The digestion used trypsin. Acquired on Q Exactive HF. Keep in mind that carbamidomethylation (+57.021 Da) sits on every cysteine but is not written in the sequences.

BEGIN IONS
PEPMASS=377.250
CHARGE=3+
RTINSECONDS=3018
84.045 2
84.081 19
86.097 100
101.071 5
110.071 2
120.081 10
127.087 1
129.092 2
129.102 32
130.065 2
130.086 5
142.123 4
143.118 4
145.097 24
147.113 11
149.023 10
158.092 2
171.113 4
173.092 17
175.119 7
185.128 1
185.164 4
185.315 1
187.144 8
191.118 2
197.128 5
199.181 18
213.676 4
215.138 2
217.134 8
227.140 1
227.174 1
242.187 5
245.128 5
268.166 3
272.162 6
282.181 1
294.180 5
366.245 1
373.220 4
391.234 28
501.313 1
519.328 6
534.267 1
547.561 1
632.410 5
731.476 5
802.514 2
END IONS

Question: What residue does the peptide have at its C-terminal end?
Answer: Lysine (K).

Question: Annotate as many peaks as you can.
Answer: 84.081 immonium K-17, 86.097 immonium L/I, 120.081 immonium F, 129.102 y1-18, 130.086 y1-17, 143.118 AV-28 internal, 145.097 TA-28 internal, 147.113 y1, 171.113 AV internal, 173.092 TA internal, 187.144 IT-28 internal, 197.128 IT-18 internal, 199.181 a2, 215.138 IT internal, 217.134 PF-28 internal, 227.174 b2, 242.187 IK internal, 245.128 PF internal, 272.162 TAV internal, 294.180 y2, 366.245 y6(2+), 373.220 y3-18, 391.234 y3, 501.313 y4-18, 519.328 y4, 632.410 y5, 731.476 y6, 802.514 y7

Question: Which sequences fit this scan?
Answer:
1) LITAVIKPFK | 0.99

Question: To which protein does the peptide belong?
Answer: Nitrogen regulatory protein P-II (SAMN04488557_3300, A0A1I7NSQ5, Hyphomicrobium facile), residues 3 to 12 (other genes whose proteins hold it: 1).

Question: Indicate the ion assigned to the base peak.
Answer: At m/z 86.097 the ion is immonium L/I, which denotes the immonium ion of leucine or isoleucine.